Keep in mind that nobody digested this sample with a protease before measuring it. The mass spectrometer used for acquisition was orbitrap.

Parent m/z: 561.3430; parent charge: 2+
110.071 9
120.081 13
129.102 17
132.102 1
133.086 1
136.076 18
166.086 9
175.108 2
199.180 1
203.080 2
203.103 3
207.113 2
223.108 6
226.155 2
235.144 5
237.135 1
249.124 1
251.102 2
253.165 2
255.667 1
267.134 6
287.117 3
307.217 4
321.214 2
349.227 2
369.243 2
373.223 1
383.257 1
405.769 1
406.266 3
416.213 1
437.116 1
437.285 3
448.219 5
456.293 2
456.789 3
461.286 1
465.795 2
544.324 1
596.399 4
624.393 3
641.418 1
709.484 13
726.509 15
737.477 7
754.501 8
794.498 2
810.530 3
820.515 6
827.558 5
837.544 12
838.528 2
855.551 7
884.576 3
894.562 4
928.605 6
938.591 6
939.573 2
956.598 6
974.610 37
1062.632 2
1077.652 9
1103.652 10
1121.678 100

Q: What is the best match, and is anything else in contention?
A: RRKSLLTTF
Conf.: near certain

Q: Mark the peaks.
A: 120.081 = F immonium | 166.086 = y1 | 249.124 = y2-H2O | 255.667 = b4-H2O(2+) | 267.134 = y2 | 321.214 = b5(2+) | 369.243 = b6-NH3(2+) | 624.393 = b5-NH3 | 641.418 = b5 | 726.509 = a6 | 737.477 = b6-NH3 | 754.501 = b6 | 827.558 = a7 | 837.544 = b7-H2O | 838.528 = b7-NH3 | 855.551 = b7 | 928.605 = a8 | 938.591 = b8-H2O | 939.573 = b8-NH3 | 956.598 = b8 | 1121.678 = precursor

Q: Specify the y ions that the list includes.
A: y1 and y2.

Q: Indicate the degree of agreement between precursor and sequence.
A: Calc. m/z 561.3431, error -0.2 ppm.

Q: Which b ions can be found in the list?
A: b5, b6, b7 and b8.